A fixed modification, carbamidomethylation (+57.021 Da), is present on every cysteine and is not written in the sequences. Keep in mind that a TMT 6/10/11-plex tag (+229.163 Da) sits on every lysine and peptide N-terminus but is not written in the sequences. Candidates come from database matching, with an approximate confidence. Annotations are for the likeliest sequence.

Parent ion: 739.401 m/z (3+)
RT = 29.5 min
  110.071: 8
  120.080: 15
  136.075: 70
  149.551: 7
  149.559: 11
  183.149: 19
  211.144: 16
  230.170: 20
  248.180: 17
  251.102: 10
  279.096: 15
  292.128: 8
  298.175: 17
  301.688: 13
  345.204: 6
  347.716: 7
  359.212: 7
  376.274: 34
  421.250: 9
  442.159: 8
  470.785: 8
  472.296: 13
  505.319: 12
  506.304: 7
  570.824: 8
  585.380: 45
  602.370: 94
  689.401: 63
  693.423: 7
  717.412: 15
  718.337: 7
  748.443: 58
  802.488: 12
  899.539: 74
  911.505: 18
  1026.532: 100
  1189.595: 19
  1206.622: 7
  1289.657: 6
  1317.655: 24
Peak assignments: y1 (376.274), y2 (505.319), y3 (602.370), y3++ (301.688), y4 (689.401), y4++ (345.204), y5 (802.488), y6 (899.539), b1 (359.212), b2 (472.296), b3 (585.380), b4 (748.443), b5 (911.505), b6 (1026.532), b7 (1189.595), b8 (1317.655), a8 (1289.657), int(PL-CO) (183.149), int(PL) (211.144), int(YD-CO) (251.102), int(YD) (279.096), int(YQ) (292.128), int(PLS) (298.175), int(YYD) (442.159), immonium Y (136.075), whole tag (230.170)
Best hit: ELLYYDYQPLSPEK
How sure: near certain
PTMs: only the fixed ones | Theoretical neutral mass: 2215.1818 Da | Matched intensity: 85% | Taxon: Chaetomium thermophilum | Measured neutral mass: 2215.181 Da | Order not fixed by the main ion series: none

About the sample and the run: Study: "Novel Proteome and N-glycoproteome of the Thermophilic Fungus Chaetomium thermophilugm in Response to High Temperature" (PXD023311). The sample was taken from Thermochaetoides thermophila. Sample conditions: strain: CGMCC 3.17990; material: mycelium; medium: CCM medium; time: 3 days growth; temperature: 30, 50 and 55 °C mixed in one TMT set; fraction: 8. Digestion of the proteins employed trypsin. Instrument: Q Exactive Plus, HCD.